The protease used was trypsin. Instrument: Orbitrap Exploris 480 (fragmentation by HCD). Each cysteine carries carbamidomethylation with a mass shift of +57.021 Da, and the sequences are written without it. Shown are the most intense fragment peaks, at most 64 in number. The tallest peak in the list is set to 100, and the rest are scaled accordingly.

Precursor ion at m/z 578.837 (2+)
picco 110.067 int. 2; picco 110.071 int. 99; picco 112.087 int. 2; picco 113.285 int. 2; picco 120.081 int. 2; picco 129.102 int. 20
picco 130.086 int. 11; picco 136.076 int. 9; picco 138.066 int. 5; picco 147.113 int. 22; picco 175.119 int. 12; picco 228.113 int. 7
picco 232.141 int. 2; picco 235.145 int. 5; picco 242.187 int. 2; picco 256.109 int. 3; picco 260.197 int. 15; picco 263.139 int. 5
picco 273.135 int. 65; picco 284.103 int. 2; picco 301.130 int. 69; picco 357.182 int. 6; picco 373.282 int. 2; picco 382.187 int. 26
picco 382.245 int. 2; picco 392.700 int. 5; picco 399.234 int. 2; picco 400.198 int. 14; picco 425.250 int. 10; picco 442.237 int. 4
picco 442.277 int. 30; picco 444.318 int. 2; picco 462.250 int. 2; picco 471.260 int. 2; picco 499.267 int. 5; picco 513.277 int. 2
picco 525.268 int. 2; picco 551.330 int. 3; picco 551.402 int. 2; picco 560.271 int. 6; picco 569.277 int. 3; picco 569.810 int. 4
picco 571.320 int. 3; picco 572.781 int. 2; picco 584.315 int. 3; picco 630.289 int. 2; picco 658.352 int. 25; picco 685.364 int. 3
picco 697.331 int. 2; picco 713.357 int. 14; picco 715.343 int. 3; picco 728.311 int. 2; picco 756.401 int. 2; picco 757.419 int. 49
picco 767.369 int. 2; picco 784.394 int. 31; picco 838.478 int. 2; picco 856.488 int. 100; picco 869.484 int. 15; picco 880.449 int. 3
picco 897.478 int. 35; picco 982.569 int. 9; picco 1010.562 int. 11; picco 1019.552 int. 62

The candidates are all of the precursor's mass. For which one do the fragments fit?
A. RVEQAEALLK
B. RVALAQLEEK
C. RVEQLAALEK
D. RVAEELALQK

RVEQAEALLK (A). Count of matched b and y ions: 12 for A, 2 for B, 3 for C and 2 for D.

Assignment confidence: confident, 99%
Identified fragments: 147.113 = y1; 260.197 = y2; 373.282 = y3; 444.318 = y4; 513.277 = b4; 584.315 = b5; 713.357 = b6; 357.182 = b6++; 784.394 = b7; 392.700 = b7++; 897.478 = b8; 1010.562 = b9; 129.102 = y1-H2O; 130.086 = y1-NH3; 242.187 = y2-H2O; 767.369 = b7-NH3; 880.449 = b8-NH3; 685.364 = a6; 756.401 = a7; 869.484 = a8; 982.569 = a9; 112.087 = imm R-NH3